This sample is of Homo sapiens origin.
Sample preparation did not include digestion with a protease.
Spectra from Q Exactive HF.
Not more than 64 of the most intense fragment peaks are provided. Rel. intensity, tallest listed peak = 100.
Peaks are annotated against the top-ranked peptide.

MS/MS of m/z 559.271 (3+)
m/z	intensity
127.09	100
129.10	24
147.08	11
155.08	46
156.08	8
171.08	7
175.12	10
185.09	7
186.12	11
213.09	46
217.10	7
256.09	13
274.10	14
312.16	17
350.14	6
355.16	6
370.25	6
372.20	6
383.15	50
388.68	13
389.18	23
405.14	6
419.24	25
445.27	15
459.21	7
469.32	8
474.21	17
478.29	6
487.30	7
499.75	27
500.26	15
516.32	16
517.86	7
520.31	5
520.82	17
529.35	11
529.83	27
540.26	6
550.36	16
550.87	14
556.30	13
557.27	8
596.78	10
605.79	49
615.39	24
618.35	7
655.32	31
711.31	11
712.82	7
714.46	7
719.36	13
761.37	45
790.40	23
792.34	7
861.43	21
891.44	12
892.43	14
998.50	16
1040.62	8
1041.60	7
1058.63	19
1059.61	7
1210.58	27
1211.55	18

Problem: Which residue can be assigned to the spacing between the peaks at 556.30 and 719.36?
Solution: The step is 163.06; tyrosine (Y) has residue mass 163.06 and matches it.

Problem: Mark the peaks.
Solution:
ion	m/z
a2	127.09
y10²⁺	605.79
internal PD	213.09
b2	155.08
y13²⁺	761.37
y11²⁺	655.32
y10	1210.58
y8²⁺	499.75
y3	419.24
y6	790.40
y7	861.43
internal PDV	312.16
y8	998.50
y4	556.30
y5	719.36
y10-H2O²⁺	596.78
y1	175.12
internal PD-CO	185.09
y14³⁺	540.26

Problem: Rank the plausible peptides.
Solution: GPPDVPDHAAYHPFR
Chance of being right: 99%
Other possibilities: none found